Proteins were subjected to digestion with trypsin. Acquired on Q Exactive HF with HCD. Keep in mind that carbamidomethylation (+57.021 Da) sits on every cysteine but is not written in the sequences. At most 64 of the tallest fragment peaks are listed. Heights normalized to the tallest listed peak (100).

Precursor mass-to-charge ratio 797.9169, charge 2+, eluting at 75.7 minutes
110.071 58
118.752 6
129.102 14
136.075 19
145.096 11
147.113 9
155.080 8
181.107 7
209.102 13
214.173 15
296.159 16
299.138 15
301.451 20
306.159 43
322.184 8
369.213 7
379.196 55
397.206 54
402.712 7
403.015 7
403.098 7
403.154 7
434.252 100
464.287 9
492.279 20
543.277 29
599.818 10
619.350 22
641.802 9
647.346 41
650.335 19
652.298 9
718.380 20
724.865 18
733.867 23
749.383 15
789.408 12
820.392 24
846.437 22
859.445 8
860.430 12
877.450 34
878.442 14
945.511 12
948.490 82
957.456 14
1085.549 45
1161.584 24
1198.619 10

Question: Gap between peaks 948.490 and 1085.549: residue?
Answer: Measured gap 137.059 versus residue mass 137.059: a match to histidine (H).

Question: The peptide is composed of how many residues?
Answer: 14 residues in total.

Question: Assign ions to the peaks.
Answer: 110.071: imm(H), 129.102: y1-H2O, 147.113: y1, 181.107: int(HA-CO), 209.102: int(HA), 296.159: b3, 322.184: int(LHA), 369.213: a4, 379.196: b4-H2O, 397.206: b4, 434.252: y3, 492.279: b5-H2O, 543.277: y9++, 599.818: y10++, 619.350: a6, 647.346: b6, 650.335: y5, 718.380: b7, 724.865: b13++, 749.383: y6, 789.408: parent-NH3++, 846.437: b8, 859.445: y7-H2O, 860.430: y7-NH3, 877.450: y7, 945.511: b9, 948.490: y8, 1085.549: y9, 1161.584: b11, 1198.619: y10

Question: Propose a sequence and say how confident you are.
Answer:
1) [Gln->pyro-Glu]-QIATLHAQVTDMRK - fairly confident

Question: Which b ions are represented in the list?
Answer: b3, b4, b6, b7, b8, b9, b11 and b13.